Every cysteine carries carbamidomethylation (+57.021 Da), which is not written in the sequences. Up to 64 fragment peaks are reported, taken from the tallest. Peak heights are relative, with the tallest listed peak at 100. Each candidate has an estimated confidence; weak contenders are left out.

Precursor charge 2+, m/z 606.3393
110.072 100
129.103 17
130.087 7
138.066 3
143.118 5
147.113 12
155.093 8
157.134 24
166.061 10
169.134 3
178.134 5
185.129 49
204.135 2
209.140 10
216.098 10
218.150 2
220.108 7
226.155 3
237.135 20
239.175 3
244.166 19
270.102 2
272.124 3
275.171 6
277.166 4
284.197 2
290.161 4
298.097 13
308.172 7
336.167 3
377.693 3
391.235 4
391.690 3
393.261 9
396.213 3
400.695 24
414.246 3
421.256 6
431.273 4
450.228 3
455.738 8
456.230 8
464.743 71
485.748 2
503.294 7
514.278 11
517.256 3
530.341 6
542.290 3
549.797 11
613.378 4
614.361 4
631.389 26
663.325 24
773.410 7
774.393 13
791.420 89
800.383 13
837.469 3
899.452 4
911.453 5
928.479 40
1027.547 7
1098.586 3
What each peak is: 110.072 is immonium H, 791.420 is y7, 464.743 is y8^2, 185.129 is b2, 928.479 is y8, 631.389 is y6, 157.134 is a2, 237.135 is internal VH, 129.103 is y1-H2O, 774.393 is y7-NH3, 298.097 is internal HC, 147.113 is y1, 549.797 is y10^2, 514.278 is y9^2, 209.140 is internal VH-CO, 393.261 is a4, 455.738 is y8-H2O^2, 456.230 is y8-NH3^2, 130.087 is y1-NH3, 1027.547 is y9, 308.172 is internal AVH, 773.410 is y7-H2O, 530.341 is y5, 275.171 is y3, 421.256 is b4, 911.453 is y8-NH3, 431.273 is y4, 614.361 is y6-NH3, 613.378 is y6-H2O, 1098.586 is y10, 517.256 is internal CTVR, 414.246 is y4-NH3, 396.213 is y7^2, 284.197 is b3, 218.150 is y2, 270.102 is internal HC-CO
Peptide: IAVHCTVRGAK
Posterior probability: 0.99
PTMs: only the fixed ones | Error: +3.0 ppm | Explained intensity: 77% | Bond coverage: 10 of 10 | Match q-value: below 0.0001 | Source protein: Large ribosomal subunit protein uL5 (Rpl11, Q9CXW4) | Precursor neutral mass: 1210.664 Da | Stretches of unproven order: none

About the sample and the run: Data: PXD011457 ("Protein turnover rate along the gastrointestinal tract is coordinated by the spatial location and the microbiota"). The material is from Mus musculus. Recorded for this sample: fraction: SAX fraction pH 11. The sample was digested using trypsin. Spectra were acquired by HCD fragmentation.